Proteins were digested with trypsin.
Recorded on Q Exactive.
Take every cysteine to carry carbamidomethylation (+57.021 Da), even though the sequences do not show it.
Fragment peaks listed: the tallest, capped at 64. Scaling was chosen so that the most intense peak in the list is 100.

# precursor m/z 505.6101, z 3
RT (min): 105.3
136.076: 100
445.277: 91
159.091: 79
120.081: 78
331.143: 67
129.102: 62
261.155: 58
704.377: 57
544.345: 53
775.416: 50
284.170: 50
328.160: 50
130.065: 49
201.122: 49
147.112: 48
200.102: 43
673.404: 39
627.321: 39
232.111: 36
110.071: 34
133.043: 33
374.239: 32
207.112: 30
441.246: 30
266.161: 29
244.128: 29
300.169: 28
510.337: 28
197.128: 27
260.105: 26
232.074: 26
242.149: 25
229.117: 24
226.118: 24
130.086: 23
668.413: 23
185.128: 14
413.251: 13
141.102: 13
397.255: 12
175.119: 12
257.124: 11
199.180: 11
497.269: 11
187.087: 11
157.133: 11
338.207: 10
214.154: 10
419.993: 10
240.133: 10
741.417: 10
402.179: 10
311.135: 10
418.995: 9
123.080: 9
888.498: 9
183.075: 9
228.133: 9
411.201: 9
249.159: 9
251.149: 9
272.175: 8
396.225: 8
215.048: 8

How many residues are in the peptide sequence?
13 amino acid residues.

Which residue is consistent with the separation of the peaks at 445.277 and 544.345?
It works out to 99.068, which fits valine (V) (residue mass 99.068).

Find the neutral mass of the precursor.
From (m/z − 1.00728) × 3 we get 1513.808 Da.

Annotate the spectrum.
y1 +K at 147.112, y2 +N at 261.155, y3 +L at 374.239, y4 +A at 445.277, y5 +V at 544.345, y6 +C at 704.377, y7 +A at 775.416, y8 +L at 888.498, b2 +AQ at 200.102, b3 +Q at 328.160, b4 +L at 441.246, b5 +W at 627.321, y1-H2O at 129.102, y1-NH3 at 130.086, y2-NH3 at 244.128, b2-NH3 at 183.075, b3-NH3 at 311.135, a3 at 300.169, a4 at 413.251, int ACV at 331.143, int ACVA at 402.179, imm C(cam) at 133.043, imm W at 159.091

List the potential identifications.
AQQLWLACVALNK - very high, 99%